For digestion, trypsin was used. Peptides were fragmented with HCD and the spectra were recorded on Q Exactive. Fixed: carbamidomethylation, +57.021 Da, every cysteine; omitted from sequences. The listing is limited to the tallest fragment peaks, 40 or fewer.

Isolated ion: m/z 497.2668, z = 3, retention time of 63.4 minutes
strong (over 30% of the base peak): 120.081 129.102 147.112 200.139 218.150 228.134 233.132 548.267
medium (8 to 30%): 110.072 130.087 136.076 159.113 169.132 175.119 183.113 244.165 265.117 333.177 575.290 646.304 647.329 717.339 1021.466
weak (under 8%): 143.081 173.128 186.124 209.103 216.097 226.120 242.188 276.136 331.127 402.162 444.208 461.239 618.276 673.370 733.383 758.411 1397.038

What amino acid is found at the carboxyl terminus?
It is lysine (K).

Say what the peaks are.
129.102 = y1-H2O, 130.087 = y1-NH3, 147.112 = y1, 186.124 = int(KG), 200.139 = a2, 216.097 = int(SQ), 218.150 = y2, 228.134 = b2, 242.188 = int(IK), 331.127 = int(SQD), 333.177 = y3, 402.162 = int(SQDA), 444.208 = y4-NH3, 461.239 = y4, 548.267 = y5, 575.290 = y11++, 647.329 = y6

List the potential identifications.
LNIKGESTVSQDAK, firm

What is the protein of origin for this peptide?
Uncharacterized protein (TRIADDRAFT_55172, B3RU65, Trichoplax adhaerens), residues 195 to 208.

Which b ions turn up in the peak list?
b2.